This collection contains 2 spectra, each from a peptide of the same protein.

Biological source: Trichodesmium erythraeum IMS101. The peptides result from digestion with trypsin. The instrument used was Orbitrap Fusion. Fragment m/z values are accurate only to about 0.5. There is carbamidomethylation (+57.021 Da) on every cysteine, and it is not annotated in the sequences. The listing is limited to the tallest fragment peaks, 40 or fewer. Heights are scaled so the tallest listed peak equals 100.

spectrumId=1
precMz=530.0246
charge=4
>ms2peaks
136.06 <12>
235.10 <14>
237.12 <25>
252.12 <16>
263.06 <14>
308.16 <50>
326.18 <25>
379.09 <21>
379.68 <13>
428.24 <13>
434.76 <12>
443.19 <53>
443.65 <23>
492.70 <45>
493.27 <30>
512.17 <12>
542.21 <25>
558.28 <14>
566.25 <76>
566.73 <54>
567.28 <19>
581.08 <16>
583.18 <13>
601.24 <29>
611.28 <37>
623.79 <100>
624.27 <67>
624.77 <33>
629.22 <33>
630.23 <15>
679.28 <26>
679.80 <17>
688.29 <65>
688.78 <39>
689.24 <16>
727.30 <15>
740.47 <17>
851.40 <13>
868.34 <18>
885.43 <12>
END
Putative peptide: VHAAYSLEDFVQSLERPR
Probability correct: 0.99
Peak labels: {"imm Y": 136.06, "b2": 237.12, "b3": 308.16, "b4": 379.09, "y3": 428.24, "y7++": 443.19, "y8++": 492.70, "b5": 542.21, "y9++": 566.25, "a6": 601.24, "b6-H2O": 611.28, "y10++": 623.79, "b6": 629.22, "b6 M+1": 630.23, "y11-H2O++": 679.28, "y11++": 688.29, "y7": 885.43}

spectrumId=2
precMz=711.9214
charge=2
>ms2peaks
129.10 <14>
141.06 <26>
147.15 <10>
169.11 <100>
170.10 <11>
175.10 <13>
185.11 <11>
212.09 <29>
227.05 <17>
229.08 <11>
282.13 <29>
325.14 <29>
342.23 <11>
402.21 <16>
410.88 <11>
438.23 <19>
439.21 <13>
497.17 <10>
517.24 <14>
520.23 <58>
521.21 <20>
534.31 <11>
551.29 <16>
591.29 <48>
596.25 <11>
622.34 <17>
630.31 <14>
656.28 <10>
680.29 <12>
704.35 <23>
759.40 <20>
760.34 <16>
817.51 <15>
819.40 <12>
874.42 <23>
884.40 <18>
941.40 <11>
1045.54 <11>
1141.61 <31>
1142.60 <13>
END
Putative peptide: PALPNLLLAPEFK
Probability correct: 0.99
Peak labels: {"y1-H2O": 129.10, "a2": 141.06, "y1": 147.15, "b2": 169.11, "b3": 282.13, "y4": 520.23, "y4 M+1": 521.21, "y5": 591.29, "y6": 704.35, "y7": 817.51, "y10": 1141.61, "y10 M+1": 1142.60}

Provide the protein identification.
6-phosphogluconate dehydrogenase, decarboxylating (Tery_1834, Q114I4).

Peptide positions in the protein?
VHAAYSLEDFVQSLERPR (52-69), PALPNLLLAPEFK (384-396).

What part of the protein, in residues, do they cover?
31 of 473 residues covered (7%).